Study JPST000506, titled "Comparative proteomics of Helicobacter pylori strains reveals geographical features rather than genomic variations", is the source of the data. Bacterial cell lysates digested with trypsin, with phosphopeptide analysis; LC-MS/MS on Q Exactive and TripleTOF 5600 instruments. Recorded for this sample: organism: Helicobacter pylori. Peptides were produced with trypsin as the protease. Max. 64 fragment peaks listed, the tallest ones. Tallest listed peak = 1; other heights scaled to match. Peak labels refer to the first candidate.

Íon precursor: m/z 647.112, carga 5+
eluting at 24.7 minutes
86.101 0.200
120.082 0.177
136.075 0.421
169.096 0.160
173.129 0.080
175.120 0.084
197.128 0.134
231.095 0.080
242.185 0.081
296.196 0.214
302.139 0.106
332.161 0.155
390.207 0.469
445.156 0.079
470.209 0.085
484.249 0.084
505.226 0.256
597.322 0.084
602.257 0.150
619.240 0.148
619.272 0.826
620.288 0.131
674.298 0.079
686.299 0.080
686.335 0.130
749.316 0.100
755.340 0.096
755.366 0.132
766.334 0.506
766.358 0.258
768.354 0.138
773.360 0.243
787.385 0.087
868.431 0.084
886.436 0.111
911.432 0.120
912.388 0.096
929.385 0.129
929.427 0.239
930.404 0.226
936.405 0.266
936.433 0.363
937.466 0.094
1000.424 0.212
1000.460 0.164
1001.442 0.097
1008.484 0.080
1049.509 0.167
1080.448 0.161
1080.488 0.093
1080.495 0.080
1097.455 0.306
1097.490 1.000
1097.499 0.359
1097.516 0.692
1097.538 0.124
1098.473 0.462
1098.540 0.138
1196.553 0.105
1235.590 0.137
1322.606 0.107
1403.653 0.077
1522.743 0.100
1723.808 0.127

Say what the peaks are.
175.120	y1
390.207	y3
619.272	y5
766.358	y6
929.427	y7
1000.460	y8
1097.499	y9
1196.553	y10
242.185	b2
686.335	b6
773.360	b7
936.433	b8
1049.509	b9
1235.590	b11
1322.606	b12
1522.743	b14
911.432	b17++
602.257	y5-NH3
749.316	y6-NH3
912.388	y7-NH3
1080.488	y9-NH3
755.366	b7-H2O
1403.653	b13-H2O
169.096	int PA
197.128	int VP
231.095	int TE
332.161	int PAY
445.156	int EDAE
120.082	imm. F
136.075	imm. Y

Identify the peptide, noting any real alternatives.
1) LKEDAESYLGESVTEAVITVPAYFNDSQR	99%

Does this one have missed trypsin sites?
1, after K2.

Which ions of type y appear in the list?
y1, y3, y5, y6, y7, y8, y9 and y10.

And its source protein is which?
Chaperone protein DnaK (dnaK, P55994, Helicobacter pylori), residues 122 to 150.